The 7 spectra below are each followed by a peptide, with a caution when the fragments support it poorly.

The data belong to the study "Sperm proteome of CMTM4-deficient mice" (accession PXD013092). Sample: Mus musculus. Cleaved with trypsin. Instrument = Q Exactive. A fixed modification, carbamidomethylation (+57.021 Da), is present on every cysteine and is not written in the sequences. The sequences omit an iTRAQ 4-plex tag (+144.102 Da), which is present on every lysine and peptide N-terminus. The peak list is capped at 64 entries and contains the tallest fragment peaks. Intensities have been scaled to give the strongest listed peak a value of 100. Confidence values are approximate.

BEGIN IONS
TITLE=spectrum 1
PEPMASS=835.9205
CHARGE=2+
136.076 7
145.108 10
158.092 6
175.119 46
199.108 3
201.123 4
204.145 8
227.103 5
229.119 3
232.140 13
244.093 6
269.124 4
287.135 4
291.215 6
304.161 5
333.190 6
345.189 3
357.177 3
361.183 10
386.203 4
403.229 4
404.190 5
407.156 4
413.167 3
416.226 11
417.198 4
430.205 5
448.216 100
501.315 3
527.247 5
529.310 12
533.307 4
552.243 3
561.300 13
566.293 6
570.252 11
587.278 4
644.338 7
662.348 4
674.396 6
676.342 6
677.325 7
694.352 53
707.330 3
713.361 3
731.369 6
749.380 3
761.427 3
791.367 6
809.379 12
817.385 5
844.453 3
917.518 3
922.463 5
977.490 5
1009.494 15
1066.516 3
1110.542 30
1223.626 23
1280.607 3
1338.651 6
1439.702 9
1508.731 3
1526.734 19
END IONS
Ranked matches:
  STDITSLDQYVER, almost certain, 99%
Elemental formula: C68[13C]3H115N18[15N]O27
Theoretical neutral mass: 1669.8281 Da
Organism: Mus musculus
Order not shown by the fragments: none
Labelled peaks: imm(Y) = 136.076, cleaved tag = 145.108, y1-NH3 = 158.092, y1 = 175.119, internal SL = 201.123, a1 = 204.145, internal DI = 229.119, b1 = 232.140, internal DQ = 244.093, y2-NH3 = 287.135, y2 = 304.161, b2 = 333.190, internal LDQ = 357.177, y3-NH3 = 386.203, y3 = 403.229, internal DQY = 407.156, internal DITS = 417.198, b3-H2O = 430.205, b3 = 448.216, a4 = 533.307, b4 = 561.300, y4 = 566.293, b5-H2O = 644.338, b5 = 662.348, y5-H2O = 676.342, y5-NH3 = 677.325, y5 = 694.352, b6-H2O = 731.369, b6 = 749.380, y6-H2O = 791.367, y6 = 809.379, b7-H2O = 844.453, y7 = 922.463, b8 = 977.490, y8 = 1009.494, y9 = 1110.542, y10 = 1223.626, y11 = 1338.651, y12 = 1439.702

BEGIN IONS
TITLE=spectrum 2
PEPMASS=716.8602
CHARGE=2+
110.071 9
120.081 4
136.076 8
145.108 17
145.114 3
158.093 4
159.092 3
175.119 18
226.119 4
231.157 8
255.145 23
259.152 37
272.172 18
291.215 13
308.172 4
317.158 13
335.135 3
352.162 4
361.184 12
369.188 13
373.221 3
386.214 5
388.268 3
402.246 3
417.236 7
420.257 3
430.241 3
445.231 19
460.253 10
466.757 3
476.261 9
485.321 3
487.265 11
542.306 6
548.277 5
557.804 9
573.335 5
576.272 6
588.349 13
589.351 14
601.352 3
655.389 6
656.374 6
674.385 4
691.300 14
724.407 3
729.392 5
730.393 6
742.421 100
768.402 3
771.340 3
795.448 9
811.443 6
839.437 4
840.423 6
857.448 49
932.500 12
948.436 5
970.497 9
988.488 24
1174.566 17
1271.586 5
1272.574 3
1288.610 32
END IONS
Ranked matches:
  NWMN[Deamidated]SLGVNPR, almost certain, 99%
Elemental formula: C59[13C]3H97N18[15N]O18S
Theoretical neutral mass: 1431.7051 Da
Organism: Mus musculus
Order not shown by the fragments: none
Labelled peaks: cleaved tag = 145.108, y1-NH3 = 158.093, imm(W) = 159.092, y1 = 175.119, a1 = 231.157, y2-NH3 = 255.145, b1 = 259.152, y2 = 272.172, y3-NH3 = 369.188, y3 = 386.214, a2 = 417.236, b2 = 445.231, y5 = 542.306, a3 = 548.277, b3 = 576.272, y6 = 655.389, b4 = 691.300, y7-H2O = 724.407, y7 = 742.421, y8-H2O = 839.437, y8-NH3 = 840.423, y8 = 857.448, b7 = 948.436, y9 = 988.488, y10 = 1174.566

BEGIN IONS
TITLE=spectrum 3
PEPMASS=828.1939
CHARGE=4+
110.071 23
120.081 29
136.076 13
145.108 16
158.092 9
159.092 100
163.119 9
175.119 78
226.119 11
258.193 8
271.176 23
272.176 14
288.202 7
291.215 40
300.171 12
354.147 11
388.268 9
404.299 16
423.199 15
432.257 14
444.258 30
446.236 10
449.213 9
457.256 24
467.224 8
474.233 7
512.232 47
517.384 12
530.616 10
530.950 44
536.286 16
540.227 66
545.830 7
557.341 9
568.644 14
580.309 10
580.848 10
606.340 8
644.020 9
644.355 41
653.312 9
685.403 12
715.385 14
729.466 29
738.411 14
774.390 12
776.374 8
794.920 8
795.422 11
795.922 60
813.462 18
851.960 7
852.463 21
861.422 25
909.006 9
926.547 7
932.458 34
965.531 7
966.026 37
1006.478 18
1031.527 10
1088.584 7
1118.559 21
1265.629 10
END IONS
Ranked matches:
  AEEVKQDKDDIINIFSVASGHLYER as its M+1 isotope, almost certain, 99%
Elemental formula: C138[13C]9H234N37[15N]3O46
Theoretical neutral mass: 3307.7414 Da
Organism: Mus musculus
Order not shown by the fragments: A1-E3, V4-D7, K8-D9, G20-H21, Y23-E24
Labelled peaks: imm(H) = 110.071, imm(F) = 120.081, imm(Y) = 136.076, cleaved tag = 145.108, y1-NH3 = 158.092, y1 = 175.119, a3 = 446.236, y3-H2O = 449.213, y3 = 467.224, b3 = 474.233, b10 3+ = 530.950, b7-NH3 2+ = 536.286, b11 3+ = 568.644, y4 = 580.309, b12 3+ = 606.340, b13 3+ = 644.355, b9 2+ = 738.411, y6 = 774.390, b10 2+ = 795.922, b11 2+ = 852.463, y7 = 861.422, b12 2+ = 909.006, y8 = 932.458, b13 2+ = 966.026, y9 = 1031.527, b7 = 1088.584, y10 = 1118.559, y11 = 1265.629

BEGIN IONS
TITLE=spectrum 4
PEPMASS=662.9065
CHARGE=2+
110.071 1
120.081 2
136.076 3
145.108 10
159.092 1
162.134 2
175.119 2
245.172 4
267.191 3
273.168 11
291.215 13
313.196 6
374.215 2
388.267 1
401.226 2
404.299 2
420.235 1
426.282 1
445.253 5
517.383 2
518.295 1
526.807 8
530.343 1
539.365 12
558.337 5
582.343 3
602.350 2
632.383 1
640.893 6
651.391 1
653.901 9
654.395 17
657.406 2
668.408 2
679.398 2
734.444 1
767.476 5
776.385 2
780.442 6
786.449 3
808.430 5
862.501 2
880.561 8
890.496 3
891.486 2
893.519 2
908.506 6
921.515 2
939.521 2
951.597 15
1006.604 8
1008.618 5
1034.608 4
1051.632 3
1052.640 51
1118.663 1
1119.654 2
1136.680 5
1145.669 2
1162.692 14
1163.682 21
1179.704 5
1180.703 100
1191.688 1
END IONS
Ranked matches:
  QTALVELLK with a sodium ion in place of a proton (+21.982 Da) (unlocalised), highly likely, 90%
Organism: Bos taurus
Labelled peaks: cleaved tag = 145.108, a1 = 245.172, b1 = 273.168, y1 = 291.215, b2 = 374.215, y2 = 404.299, b3 = 445.253, y3 = 517.383, a4 = 530.343, b4 = 558.337, prec-H2O 2+ = 653.901, prec-NH3 2+ = 654.395, b5 = 657.406, y4 = 668.408, y5 = 767.476, b6 = 808.430, y6 = 880.561, a7 = 893.519, b7 = 921.515, y7 = 951.597, y8 = 1052.640

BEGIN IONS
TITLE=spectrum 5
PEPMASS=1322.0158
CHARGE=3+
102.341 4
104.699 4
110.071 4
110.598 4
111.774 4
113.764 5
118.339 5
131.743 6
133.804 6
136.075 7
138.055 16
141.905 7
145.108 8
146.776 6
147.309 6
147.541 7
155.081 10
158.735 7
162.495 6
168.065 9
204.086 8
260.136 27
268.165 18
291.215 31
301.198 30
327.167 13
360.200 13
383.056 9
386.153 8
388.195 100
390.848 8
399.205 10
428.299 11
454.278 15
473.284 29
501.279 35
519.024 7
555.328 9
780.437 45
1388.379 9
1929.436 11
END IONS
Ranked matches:
  DQIPSPGLMVFPKPQTALEYTFSMSEPQTYK as its M+1 isotope, about even, 60%
Labelled peaks: imm(Y) = 136.075, cleaved tag = 145.108, internal PG = 155.081, b1 = 260.136, internal PGL = 268.165, y1 = 291.215, internal PQT = 327.167, a2 = 360.200, b2 = 388.195, internal PGLM = 399.205, y2 = 454.278, a3 = 473.284, b3 = 501.279, y3 = 555.328, y5 = 780.437

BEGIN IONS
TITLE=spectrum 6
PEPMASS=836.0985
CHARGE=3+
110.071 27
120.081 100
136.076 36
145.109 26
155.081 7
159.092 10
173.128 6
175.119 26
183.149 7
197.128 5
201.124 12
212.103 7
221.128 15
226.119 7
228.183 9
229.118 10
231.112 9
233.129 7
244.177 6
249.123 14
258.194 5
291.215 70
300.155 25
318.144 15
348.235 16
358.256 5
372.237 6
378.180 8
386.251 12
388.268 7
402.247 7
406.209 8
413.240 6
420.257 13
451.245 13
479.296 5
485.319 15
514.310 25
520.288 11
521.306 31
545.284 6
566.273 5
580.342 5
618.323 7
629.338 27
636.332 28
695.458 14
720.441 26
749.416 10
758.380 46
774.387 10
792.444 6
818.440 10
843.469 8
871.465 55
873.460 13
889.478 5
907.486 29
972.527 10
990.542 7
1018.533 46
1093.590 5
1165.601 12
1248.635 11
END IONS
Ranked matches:
  AGLQN[Deamidated]ELFFTFSVASIDTEK, almost certain, 99%
Elemental formula: C109[13C]6H176N24[15N]2O36
Theoretical neutral mass: 2505.2883 Da
Organism: Mus musculus
Order not shown by the fragments: A1-L3, T10-F11, S12-V13, A14-S15
Labelled peaks: imm(F) = 120.081, cleaved tag = 145.109, internal SI-CO = 173.128, internal SI = 201.124, internal FT-CO = 221.128, internal ID = 229.118, internal FT-H2O = 231.112, internal FT = 249.123, y1 = 291.215, a3 = 358.256, b3 = 386.251, y2-H2O = 402.247, y2 = 420.257, b4 = 514.310, y3 = 521.306, y4-H2O = 618.323, b5 = 629.338, y4 = 636.332, y5 = 749.416, b6 = 758.380, y6-H2O = 818.440, a7 = 843.469, b7 = 871.465, y7-H2O = 889.478, y7 = 907.486, a8 = 990.542, b8 = 1018.533, y9 = 1093.590, b9 = 1165.601, b10-H2O = 1248.635

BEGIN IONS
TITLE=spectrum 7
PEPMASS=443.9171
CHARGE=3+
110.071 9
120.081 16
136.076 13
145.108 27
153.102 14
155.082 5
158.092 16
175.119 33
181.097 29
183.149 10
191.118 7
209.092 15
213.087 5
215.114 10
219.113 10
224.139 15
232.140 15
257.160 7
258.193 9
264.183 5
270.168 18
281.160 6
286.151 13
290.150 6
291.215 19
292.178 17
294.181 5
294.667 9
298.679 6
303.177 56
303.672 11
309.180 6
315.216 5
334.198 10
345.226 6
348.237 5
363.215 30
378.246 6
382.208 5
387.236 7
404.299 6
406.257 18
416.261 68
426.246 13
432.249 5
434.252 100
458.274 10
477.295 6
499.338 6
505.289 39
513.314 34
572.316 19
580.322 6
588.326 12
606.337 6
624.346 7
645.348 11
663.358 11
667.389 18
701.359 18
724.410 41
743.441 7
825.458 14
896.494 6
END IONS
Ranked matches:
  FAAATGAT[Dehydrated]PIAGR, highly likely, 90%
Elemental formula: C57[13C]3H96N17[15N]O16
Theoretical neutral mass: 1328.7323 Da
Organism: Mus musculus
Order not shown by the fragments: none
Labelled peaks: imm(F) = 120.081, cleaved tag = 145.108, internal T[Dehydrated]P-CO = 153.102, internal AT[Dehydrated] = 155.082, y1-NH3 = 158.092, y1 = 175.119, internal T[Dehydrated]P = 181.097, y2-NH3 = 215.114, y2 = 232.140, y5 2+ = 257.160, a1 = 264.183, y3-NH3 = 286.151, b1 = 292.178, internal T[Dehydrated]PI = 294.181, y6 2+ = 298.679, y3 = 303.177, y7 2+ = 334.198, b2 = 363.215, a3 = 406.257, y4 = 416.261, b3 = 434.252, a4 = 477.295, b4 = 505.289, y5 = 513.314, b5-H2O = 588.326, b5 = 606.337, b6-H2O = 645.348, b6 = 663.358, y7 = 667.389, y8 = 724.410, y9 = 825.458, y10 = 896.494